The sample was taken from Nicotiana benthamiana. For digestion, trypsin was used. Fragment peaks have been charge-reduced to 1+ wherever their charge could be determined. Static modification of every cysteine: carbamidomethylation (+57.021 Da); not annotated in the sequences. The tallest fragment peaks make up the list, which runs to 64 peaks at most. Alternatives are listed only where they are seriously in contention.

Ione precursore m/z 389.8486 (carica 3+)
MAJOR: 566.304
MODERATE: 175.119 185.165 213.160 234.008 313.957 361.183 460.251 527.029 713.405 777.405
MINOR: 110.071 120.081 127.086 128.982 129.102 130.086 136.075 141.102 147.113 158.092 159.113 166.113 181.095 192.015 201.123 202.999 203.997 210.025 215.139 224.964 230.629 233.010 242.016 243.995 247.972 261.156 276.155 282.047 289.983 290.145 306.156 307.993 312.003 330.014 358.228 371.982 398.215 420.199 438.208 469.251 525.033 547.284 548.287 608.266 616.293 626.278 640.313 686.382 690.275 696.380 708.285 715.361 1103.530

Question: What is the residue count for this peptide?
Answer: Its length is 10 residues.

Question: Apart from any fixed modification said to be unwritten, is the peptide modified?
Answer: Yes. Modification entry: oxidation on M1.

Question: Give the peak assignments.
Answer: 175.119 is y1 +R | 290.145 is y2 +D | 361.183 is y3 +A | 181.095 is y3++ | 460.251 is y4 +V | 230.629 is y4++ | 547.284 is y5 +S | 708.285 is b6 | 158.092 is y1-NH3 | 690.275 is b6-H2O

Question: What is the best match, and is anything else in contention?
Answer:
* M(+15.99)EKDTSVADR, 0.99

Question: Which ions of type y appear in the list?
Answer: y1, y2, y3, y4 and y5.